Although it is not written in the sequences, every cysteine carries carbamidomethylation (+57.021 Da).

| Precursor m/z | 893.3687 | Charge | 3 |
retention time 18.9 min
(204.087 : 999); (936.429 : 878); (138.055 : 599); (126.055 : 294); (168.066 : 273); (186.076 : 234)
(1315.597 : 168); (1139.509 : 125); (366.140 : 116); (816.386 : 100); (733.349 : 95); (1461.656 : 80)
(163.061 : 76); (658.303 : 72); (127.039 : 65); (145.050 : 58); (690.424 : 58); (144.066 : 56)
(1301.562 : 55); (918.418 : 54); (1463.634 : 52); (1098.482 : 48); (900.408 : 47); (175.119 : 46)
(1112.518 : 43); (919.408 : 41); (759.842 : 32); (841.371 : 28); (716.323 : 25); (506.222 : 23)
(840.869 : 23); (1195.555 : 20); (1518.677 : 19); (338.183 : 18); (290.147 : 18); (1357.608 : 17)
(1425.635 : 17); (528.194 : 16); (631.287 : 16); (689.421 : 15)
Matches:
1) KN(+1565.56)ASNMEYR, probability 90%
PTMs: an N-glycan of composition HexNAc3Hex5Fuc1 on N2; Formula: C105H172N18O60S; Calculated mass: 2677.0682 Da; Precursor error: +6.0 ppm; Intensity explained: 56%; Cleavages seen: 2 of 8; Observed mass: 2677.084 Da; Residues whose order the peaks leave open: K1-E7
Annotated peaks: y1 175.119; y2 338.183; ox HexNAc fragment 138.055; ox HexNAc fragment 144.066; ox HexNAc-2H2O 168.066; ox HexNAc-H2O 186.076; ox HexNAc 204.087; ox HexHexNAc 366.140; ox Hex2HexNAc 528.194; Y1++ 658.303; Y2++ 759.842; Y3++ 840.869; Y0 1112.518; Y1 1315.597; Y1+Fuc 1461.656; Y2 1518.677; Y3++ isotope 841.371

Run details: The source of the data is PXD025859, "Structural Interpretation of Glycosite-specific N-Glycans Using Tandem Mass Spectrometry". Recorded for this sample: organism: Mus musculus; material: brain; treatment: untreated; extract: MAX glycopeptide enrichment. Enzyme used for proteolysis: trypsin. Run on Orbitrap Fusion Lumos, fragmented with HCD.